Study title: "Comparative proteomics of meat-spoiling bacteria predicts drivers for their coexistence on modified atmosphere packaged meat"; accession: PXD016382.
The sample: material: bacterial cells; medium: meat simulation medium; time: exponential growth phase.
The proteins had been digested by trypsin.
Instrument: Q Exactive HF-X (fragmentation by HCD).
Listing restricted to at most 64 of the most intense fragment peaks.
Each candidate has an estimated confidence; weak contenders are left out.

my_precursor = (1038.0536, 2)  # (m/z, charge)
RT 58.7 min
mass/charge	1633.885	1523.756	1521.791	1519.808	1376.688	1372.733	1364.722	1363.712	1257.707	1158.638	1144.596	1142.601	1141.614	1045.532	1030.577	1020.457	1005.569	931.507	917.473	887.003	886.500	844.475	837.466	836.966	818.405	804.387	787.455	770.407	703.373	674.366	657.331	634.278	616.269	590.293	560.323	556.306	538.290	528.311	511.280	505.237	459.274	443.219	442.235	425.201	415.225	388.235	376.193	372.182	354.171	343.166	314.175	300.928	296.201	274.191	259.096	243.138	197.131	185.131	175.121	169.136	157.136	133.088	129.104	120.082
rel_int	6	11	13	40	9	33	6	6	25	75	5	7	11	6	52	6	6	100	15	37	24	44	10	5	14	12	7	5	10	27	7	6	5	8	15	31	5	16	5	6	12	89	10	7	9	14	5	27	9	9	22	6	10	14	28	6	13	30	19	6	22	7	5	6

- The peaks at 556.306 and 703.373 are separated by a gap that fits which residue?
  The two peaks differ by 147.067; this matches phenylalanine (F), residue mass 147.068.

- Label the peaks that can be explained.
    175.121 y1 +R
  274.191 y2 +V
  388.235 y3 +N
  459.274 y4 +A
  560.323 y5 +T
  674.366 y6 +N
  787.455 y7 +L
  844.475 y8 +G
  931.507 y9 +S
  1030.577 y10 +V
  1158.638 y11 +Q
  1257.707 y12 +V
  1372.733 y13 +D
  1519.808 y14 +F
  185.131 b2 +AI
  314.175 b3 +E
  443.219 b4 +E
  556.306 b5 +I
  703.373 b6 +F
  818.405 b7 +D
  917.473 b8 +V
  1045.532 b9 +Q
  1144.596 b10 +V
  1141.614 y11-NH3
  538.290 b5-H2O
  157.136 a2
  415.225 a4
  528.311 a5
  243.138 int IE
  259.096 int EE
  343.166 int DVQ
  354.171 int IEE-H2O
  372.182 int IEE
  376.193 int IFD
  442.235 int DVQV
  505.237 int EIFD
  120.082 imm. F

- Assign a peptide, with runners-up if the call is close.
  AIEEIFDVQVSGLNTANVR
Probability: 99%